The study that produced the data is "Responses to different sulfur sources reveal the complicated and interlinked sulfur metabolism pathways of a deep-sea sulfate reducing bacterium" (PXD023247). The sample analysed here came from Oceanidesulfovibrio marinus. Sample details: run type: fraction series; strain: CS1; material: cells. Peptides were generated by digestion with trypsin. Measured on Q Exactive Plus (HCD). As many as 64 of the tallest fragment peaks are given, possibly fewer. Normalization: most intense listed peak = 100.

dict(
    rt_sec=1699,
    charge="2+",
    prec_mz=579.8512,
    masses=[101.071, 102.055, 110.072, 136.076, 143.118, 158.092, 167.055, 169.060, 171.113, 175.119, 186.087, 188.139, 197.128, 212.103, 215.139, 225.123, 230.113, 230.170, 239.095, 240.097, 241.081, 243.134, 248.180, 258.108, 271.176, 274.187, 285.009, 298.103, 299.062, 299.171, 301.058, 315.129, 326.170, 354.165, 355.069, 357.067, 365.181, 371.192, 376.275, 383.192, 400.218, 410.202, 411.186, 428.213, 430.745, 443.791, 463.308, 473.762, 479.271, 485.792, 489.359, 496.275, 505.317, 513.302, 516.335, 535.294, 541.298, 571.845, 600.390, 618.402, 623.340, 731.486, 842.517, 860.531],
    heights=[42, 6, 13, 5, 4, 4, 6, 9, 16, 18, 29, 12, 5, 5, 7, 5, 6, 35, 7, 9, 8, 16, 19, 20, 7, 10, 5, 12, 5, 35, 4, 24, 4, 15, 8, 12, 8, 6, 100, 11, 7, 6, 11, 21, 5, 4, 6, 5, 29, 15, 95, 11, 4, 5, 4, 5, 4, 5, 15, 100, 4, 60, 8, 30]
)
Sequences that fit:
1) LGQELELK[TMT6plex]: near certain
Mods: a TMT 6/10/11-plex tag on K8
Chemical formula: C49[13C]4H92N11[15N]O16
Precursor mass error: +1.7 ppm
Share of listed intensity explained: 72%
Bonds covered: 6 of 7
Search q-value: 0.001
Protein match: Small ribosomal subunit protein bS1 (DQK91_03295, A0A6P1ZKT8)
Position in protein: 253-260
Taxon: Oceanidesulfovibrio marinus
Precursor neutral mass: 1157.688 Da
Marked peaks: 101.071 -> imm. Q | 102.055 -> imm. E | 143.118 -> a2 | 158.092 -> int(GQ-CO) | 171.113 -> b2 | 186.087 -> int(GQ) | 215.139 -> int(EL-CO) | 225.123 -> int(EL-H2O) | 230.113 -> int(QE-CO) | 230.170 -> intact tag | 240.097 -> int(QE-H2O) | 243.134 -> int(EL) | 258.108 -> int(QE) | 271.176 -> a3 | 299.171 -> b3 | 315.129 -> int(GQE) | 371.192 -> int(QEL) | 376.275 -> y1 | 400.218 -> a4 | 410.202 -> b4-H2O | 411.186 -> b4-NH3 | 428.213 -> b4 | 485.792 -> y6-H2O^2 | 489.359 -> y2 | 513.302 -> a5 | 541.298 -> b5 | 600.390 -> y3-H2O | 618.402 -> y3 | 731.486 -> y4 | 842.517 -> y5-H2O | 860.531 -> y5